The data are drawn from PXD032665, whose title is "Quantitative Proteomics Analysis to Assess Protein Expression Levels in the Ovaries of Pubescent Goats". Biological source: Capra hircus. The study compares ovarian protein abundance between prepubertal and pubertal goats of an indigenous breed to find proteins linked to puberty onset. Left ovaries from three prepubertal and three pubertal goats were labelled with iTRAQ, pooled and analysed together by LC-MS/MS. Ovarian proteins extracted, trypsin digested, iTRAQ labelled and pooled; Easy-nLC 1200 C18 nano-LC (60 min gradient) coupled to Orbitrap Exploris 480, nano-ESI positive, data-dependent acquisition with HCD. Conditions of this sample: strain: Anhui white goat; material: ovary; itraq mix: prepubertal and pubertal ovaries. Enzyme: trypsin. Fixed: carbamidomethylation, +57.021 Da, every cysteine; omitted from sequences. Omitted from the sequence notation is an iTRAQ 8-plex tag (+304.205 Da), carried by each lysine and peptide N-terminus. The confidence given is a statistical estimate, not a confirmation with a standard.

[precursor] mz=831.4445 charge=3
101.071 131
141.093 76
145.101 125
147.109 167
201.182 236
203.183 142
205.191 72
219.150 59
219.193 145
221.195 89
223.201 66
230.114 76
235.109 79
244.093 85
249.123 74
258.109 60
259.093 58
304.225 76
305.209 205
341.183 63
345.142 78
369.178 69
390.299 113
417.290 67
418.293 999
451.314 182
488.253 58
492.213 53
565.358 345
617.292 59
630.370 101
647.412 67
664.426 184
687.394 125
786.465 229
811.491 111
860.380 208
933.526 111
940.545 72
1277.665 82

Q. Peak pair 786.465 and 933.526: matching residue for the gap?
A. That is a gap of 147.061, so it matches phenylalanine (F) (residue mass 147.068).

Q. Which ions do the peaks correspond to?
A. 451.314 y1 +K, 565.358 y2 +N, 664.426 y3 +V, 811.491 y4 +F, 940.545 y5 +E, 418.293 b1 +L, 630.370 b3 +PN[Deamidated], 687.394 b4 +G, 786.465 b5 +V, 933.526 b6 +F, 1277.665 b9 +TQD, 647.412 y3-NH3, 390.299 a1, 230.114 internal TQ, 244.093 internal QD, 249.123 internal FT, 258.109 internal QE, 617.292 internal PN[Deamidated]GVFT, 101.071 Imm-Q, 305.209 cleaved tag

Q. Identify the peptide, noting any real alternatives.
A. LPN[Deamidated]GVFTQDFQEFVNK (0.95)

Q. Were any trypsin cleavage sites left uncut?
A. It has none.

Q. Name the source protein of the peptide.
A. Dual specificity mitogen-activated protein kinase kinase 2 (MAP2K2, A0A452ENE3), residues 333 to 348 (shared; other genes: 1).

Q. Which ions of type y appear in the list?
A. y1, y2, y3, y4 and y5.

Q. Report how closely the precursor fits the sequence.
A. The mass error is -3.7 ppm, as the calculated m/z is 831.4476.